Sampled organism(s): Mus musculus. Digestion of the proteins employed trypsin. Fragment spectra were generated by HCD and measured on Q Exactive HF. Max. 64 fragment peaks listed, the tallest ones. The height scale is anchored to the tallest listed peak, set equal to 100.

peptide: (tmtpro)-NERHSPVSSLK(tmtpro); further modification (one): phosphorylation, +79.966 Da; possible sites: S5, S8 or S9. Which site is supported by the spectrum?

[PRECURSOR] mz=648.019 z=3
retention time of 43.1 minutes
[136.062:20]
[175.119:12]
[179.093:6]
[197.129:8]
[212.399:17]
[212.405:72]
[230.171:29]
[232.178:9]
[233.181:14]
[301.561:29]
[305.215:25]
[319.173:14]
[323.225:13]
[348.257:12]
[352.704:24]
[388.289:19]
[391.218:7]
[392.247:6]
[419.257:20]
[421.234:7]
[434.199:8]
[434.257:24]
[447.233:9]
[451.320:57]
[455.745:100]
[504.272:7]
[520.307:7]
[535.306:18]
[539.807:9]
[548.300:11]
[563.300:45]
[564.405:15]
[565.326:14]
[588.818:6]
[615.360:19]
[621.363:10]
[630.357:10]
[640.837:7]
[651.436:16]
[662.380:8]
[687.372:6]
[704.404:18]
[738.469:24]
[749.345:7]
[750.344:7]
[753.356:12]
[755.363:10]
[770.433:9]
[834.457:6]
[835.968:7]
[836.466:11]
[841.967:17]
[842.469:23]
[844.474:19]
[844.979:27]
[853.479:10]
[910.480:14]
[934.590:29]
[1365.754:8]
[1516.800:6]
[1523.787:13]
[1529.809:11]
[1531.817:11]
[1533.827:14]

There is a fit between y4 at 738.469 and y6 at 934.590 and S5, and none between y4 at 738.469 and y6 at 934.590 and S8. Supporting ion data: y3 at 651.436, y4 at 738.469 and y6 at 934.590. Fit: S5, not S9. Localized to S5: (tmtpro)-NERHS(ph)PVSSLK(tmtpro).

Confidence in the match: 99%
Fragment ions:
  455.745 b5-H3PO4++
  451.320 y1
  934.590 y6
  305.215 tag ion
  352.704 b3++
  738.469 y4
  419.257 b1
  615.360 precursor-H3PO4+++
  704.404 b3
  651.436 y3
  564.405 y2
  910.480 b5-H3PO4
  1523.787 y10
  548.300 b2
  520.307 a2
  421.234 b4++
  504.272 b6-H3PO4++
  640.837 b9-H3PO4++
  687.372 b3-NH3